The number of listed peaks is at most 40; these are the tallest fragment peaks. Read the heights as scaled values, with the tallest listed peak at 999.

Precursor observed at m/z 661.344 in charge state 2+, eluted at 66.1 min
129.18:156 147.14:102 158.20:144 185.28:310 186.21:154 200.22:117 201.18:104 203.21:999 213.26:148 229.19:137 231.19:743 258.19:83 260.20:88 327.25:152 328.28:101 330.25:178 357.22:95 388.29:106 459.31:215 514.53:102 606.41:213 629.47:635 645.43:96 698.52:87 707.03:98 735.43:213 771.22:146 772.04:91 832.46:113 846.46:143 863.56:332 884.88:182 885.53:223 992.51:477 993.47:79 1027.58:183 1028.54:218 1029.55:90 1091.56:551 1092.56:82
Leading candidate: MVVEQEFAQIK
Confidence: secure, 99%
Calculated monoisotopic mass: 1320.6748 Da; Share of listed intensity explained: 57%; Cleavages seen: 8 of 10; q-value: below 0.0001; Order not shown by the fragments: M1-V2, F7-A8
Fragment ions:
129.18 156 y1-H2O
147.14 102 y1
158.20 144 none
185.28 310 none
186.21 154 none
200.22 117 none
201.18 104 none
203.21 999 a2
213.26 148 b2-H2O
229.19 137 none
231.19 743 b2
258.19 83 none
260.20 88 y2
327.25 152 none
328.28 101 none
330.25 178 b3
357.22 95 none
388.29 106 y3
459.31 215 b4 or y4
514.53 102 none
606.41 213 y5
629.47 635 none
645.43 96 none
698.52 87 none
707.03 98 none
735.43 213 y6
771.22 146 none
772.04 91 none
832.46 113 none
846.46 143 b7-NH3 or y7-NH3
863.56 332 y7
884.88 182 none
885.53 223 none
992.51 477 y8
993.47 79 y8 iso1
1027.58 183 none
1028.54 218 none
1029.55 90 none
1091.56 551 y9
1092.56 82 y9 iso1

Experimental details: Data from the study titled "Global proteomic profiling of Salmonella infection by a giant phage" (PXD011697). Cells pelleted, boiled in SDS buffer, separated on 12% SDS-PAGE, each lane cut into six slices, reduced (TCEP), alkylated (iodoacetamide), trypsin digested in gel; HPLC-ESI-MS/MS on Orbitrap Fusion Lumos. Sample details: organism: Salmonella enterica serovar Typhimurium; material: cells; medium: M9CA medium with glucose. The protein sample was treated with trypsin for digestion. MS/MS acquired on Orbitrap Fusion Lumos. Low-resolution MS/MS; allow 0.5 m/z on fragment masses.